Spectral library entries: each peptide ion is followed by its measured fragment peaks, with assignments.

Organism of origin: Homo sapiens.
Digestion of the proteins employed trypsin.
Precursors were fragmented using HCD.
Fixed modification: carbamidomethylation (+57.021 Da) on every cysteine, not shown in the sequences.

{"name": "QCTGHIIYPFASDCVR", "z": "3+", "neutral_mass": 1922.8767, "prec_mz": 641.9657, "mz_values": [101.071, 102.055, 104.053, 110.072, 115.087, 120.081, 129.102, 130.086, 136.076, 147.112, 150.058, 155.081, 173.128, 175.119, 199.180, 201.123, 215.139, 216.123, 217.134, 245.128, 261.124, 283.142, 283.610, 292.615, 316.165, 340.152, 349.158, 382.697, 383.190, 391.702, 396.694, 405.700, 434.217, 476.221, 519.785, 528.788, 539.203, 549.245, 566.213, 567.199, 584.225, 636.276, 652.288, 669.315, 679.295, 680.282, 688.362, 697.306, 707.313, 789.412, 792.383, 793.365, 810.393, 820.380, 854.380, 859.410, 951.434, 956.429, 959.509, 973.454, 983.586, 1056.562, 1114.499, 1227.560], "intensity_values": [87, 75, 87, 259, 67, 356, 369, 78, 920, 110, 107, 83, 72, 257, 89, 151, 66, 269, 383, 175, 63, 83, 135, 89, 79, 302, 216, 62, 72, 63, 115, 79, 274, 284, 87, 417, 92, 103, 266, 309, 310, 489, 84, 88, 150, 292, 68, 196, 874, 135, 104, 360, 164, 63, 540, 85, 1000, 184, 65, 105, 60, 106, 205, 64], "annotation": ["a1", "", "", "imm. H", "", "imm. F", "", "", "imm. Y", "", "", "", "", "y1", "", "", "", "", "int(PF-CO)", "int(PF)", "int(YP)", "", "b5-H2O 2+", "b5 2+", "int(PFA)", "b6-H2O 2+", "b6 2+", "", "", "", "b7-H2O 2+", "b7 2+", "y3", "y8 2+", "", "", "", "y4", "b5-H2O", "b5-NH3", "b5", "y5", "", "a6", "b6-H2O", "b6-NH3", "", "b6", "y6", "", "b7-H2O", "b7-NH3", "b7", "", "y7", "", "y8", "b8-NH3", "", "b8", "", "", "y9", ""]}
Estimated probability: 99%

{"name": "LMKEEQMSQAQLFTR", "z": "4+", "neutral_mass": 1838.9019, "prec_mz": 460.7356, "mz_values": [116.072, 120.082, 124.113, 129.067, 129.103, 144.078, 158.093, 169.135, 175.120, 176.108, 181.062, 183.078, 195.114, 196.146, 197.130, 198.089, 200.105, 216.100, 217.139, 221.130, 233.167, 240.099, 241.083, 241.131, 245.134, 249.125, 259.142, 261.163, 276.169, 287.136, 323.690, 329.129, 344.173, 369.143, 387.150, 388.201, 405.228, 406.211, 407.713, 423.238, 480.217, 484.267, 498.224, 502.276, 515.251, 518.307, 519.299, 536.323, 544.745, 629.260, 631.320, 646.285, 647.360, 664.385, 700.390, 715.313, 733.331, 735.426, 741.368, 742.359, 759.376, 828.396, 861.381, 890.417], "intensity_values": [29, 197, 30, 70, 165, 32, 79, 286, 348, 35, 32, 44, 32, 32, 52, 50, 62, 119, 198, 49, 50, 42, 39, 28, 69, 55, 132, 29, 267, 33, 37, 30, 75, 60, 31, 38, 68, 70, 30, 938, 45, 38, 36, 47, 60, 33, 48, 1000, 28, 29, 30, 87, 276, 135, 44, 46, 45, 57, 30, 29, 130, 29, 42, 50], "annotation": ["", "imm. F", "", "", "", "", "y1-NH3", "", "y1", "", "", "", "", "", "", "int(SQ-H2O)", "int(QA)", "int(SQ)", "a2", "int(FT-CO)", "int(LF-CO)", "", "", "", "b2", "int(FT)", "y2-NH3", "int(LF)", "y2", "int(SQA)", "y5-H2O 2+", "", "", "", "", "", "y3-H2O", "y3-NH3", "", "y3", "", "b4-H2O", "", "b4", "int(KEEQ)", "y4-H2O", "y4-NH3", "y4", "b9-NH3 2+", "", "b5", "", "y5-NH3", "y5", "", "", "", "y6", "b6-H2O", "", "b6", "", "", "b7"]}
Estimated probability: 99%

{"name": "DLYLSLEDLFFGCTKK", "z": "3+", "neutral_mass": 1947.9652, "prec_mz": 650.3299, "mz_values": [101.060, 110.072, 111.598, 115.075, 117.091, 120.081, 129.102, 130.086, 133.086, 136.075, 141.102, 145.085, 146.092, 147.112, 155.098, 160.597, 173.128, 175.119, 177.112, 183.113, 192.065, 201.104, 201.123, 225.043, 229.118, 239.096, 243.131, 249.159, 277.154, 306.986, 338.369, 341.018, 346.175, 355.069, 357.557, 358.158, 359.027, 364.185, 380.210, 392.180, 403.236, 429.087, 443.245, 445.196, 447.349, 558.274, 593.305, 614.242, 622.800, 642.379, 722.852, 723.869, 740.369, 779.393, 860.925, 887.442, 1000.513, 1001.501, 1098.511, 1115.551, 1116.534, 1244.579, 1245.551, 1857.062], "intensity_values": [28, 29, 26, 28, 27, 187, 159, 33, 613, 752, 31, 30, 30, 49, 34, 33, 206, 37, 211, 40, 128, 44, 1000, 38, 184, 75, 35, 194, 57, 28, 28, 56, 31, 156, 30, 34, 397, 33, 27, 48, 26, 203, 31, 30, 29, 50, 140, 28, 40, 31, 136, 41, 100, 46, 40, 204, 32, 34, 31, 99, 32, 108, 31, 32], "annotation": ["", "", "", "", "", "imm. F", "y1-H2O", "y1-NH3", "", "imm. Y", "", "", "", "y1", "", "", "", "", "", "", "", "", "a2", "", "b2", "", "int(LE)", "int(LY-CO)", "int(LY)", "", "", "", "", "", "", "int(LED)", "", "a3", "", "b3", "", "", "int(LSLE)", "", "", "y9 2+", "y5", "", "y10 2+", "", "y12 2+", "", "y6", "y13 2+", "y14 2+", "y7", "y8", "", "y9-NH3", "y9", "", "y10", "", ""]}
Estimated probability: 99%